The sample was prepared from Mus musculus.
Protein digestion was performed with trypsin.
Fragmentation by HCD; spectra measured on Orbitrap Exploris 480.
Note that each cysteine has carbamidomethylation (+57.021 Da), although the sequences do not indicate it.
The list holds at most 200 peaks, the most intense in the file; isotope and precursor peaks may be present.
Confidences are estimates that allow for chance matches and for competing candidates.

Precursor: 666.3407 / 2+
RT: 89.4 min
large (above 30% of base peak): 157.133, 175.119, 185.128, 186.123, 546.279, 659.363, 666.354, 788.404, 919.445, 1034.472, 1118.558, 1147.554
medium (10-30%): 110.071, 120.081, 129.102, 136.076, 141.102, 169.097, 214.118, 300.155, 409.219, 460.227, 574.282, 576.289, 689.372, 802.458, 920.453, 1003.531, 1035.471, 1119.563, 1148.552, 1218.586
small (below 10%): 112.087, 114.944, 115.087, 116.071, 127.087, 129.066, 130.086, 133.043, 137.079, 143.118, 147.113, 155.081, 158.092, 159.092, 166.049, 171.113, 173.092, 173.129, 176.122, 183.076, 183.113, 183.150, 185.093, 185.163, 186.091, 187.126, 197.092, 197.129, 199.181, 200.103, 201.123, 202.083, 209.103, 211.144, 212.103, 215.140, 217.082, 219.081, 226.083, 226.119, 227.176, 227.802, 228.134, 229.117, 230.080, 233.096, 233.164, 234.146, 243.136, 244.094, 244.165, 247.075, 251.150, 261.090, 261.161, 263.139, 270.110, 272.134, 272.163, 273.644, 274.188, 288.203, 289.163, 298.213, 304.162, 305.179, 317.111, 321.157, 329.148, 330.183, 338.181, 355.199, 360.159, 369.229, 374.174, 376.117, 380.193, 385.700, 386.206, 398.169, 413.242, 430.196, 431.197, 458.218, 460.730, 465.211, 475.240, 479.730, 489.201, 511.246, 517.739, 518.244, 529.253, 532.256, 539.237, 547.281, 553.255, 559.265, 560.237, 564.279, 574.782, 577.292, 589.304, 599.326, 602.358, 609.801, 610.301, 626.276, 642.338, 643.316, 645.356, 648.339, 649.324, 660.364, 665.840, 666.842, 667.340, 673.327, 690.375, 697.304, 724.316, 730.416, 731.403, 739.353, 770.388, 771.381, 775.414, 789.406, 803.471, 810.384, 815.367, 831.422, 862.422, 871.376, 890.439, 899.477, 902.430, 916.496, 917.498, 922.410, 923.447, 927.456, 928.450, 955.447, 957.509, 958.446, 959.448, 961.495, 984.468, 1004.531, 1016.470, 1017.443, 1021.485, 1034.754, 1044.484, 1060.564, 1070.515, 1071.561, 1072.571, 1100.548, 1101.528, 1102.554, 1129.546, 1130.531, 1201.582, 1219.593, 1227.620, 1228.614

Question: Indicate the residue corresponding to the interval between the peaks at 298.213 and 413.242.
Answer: A difference of 115.029 is observed; it matches aspartate (D), residue mass 115.027.

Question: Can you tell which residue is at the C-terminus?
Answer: Residue: arginine (R).

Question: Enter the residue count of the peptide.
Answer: 11 residues.

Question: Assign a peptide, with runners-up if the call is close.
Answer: LALDMEIHAYR
Posterior probability: 0.99

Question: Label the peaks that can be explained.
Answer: 175.12 [y1]; 338.18 [y2]; 409.22 [y3]; 546.28 [y4]; 659.36 [y5]; 330.18 [y5++]; 788.40 [y6]; 919.45 [y7]; 460.23 [y7++]; 1034.47 [y8]; 517.74 [y8++]; 1147.55 [y9]; 574.28 [y9++]; 1218.59 [y10]; 609.80 [y10++]; 185.13 [b2]; 298.21 [b3]; 413.24 [b4]; 673.33 [b6]; 158.09 [y1-NH3]; 321.16 [y2-NH3]; 529.25 [y4-NH3]; 642.34 [y5-NH3]; 770.39 [y6-H2O]; 771.38 [y6-NH3]; 385.70 [y6-H2O++]; 1016.47 [y8-H2O]; 1017.44 [y8-NH3]; 1129.55 [y9-H2O]; 1130.53 [y9-NH3]; 157.13 [a2]; 201.12 [internal LD-CO]; 209.10 [internal HA]; 215.14 [internal EI-CO]; 219.08 [internal DM-CO]; 229.12 [internal LD]; 233.10 [internal ME-CO]; 243.14 [internal EI]; 247.08 [internal DM]; 251.15 [internal IH]; 261.09 [internal ME]; 300.16 [internal ALD]; 360.16 [internal LDM]; 374.17 [internal MEI]; 376.12 [internal DME]; 380.19 [internal EIH]; 431.20 [internal ALDM]; 489.20 [internal LDME]; 110.07 [Imm-H]; 112.09 [Imm-R-NH3]; 136.08 [Imm-Y]; 137.08 [Imm-Y iso1]; 176.12 [y1 iso1]; 460.73 [y7++ iso1]; 518.24 [y8++ iso1]; 547.28 [y4 iso1]; 574.78 [y9++ iso1]; 610.30 [y10++ iso1]; 660.36 [y5 iso1]; 789.41 [y6 iso1]; 920.45 [y7 iso1]; 1035.47 [y8 iso1]; 1148.55 [y9 iso1]; 1219.59 [y10 iso1]

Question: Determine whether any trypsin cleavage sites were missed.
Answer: Count: 0.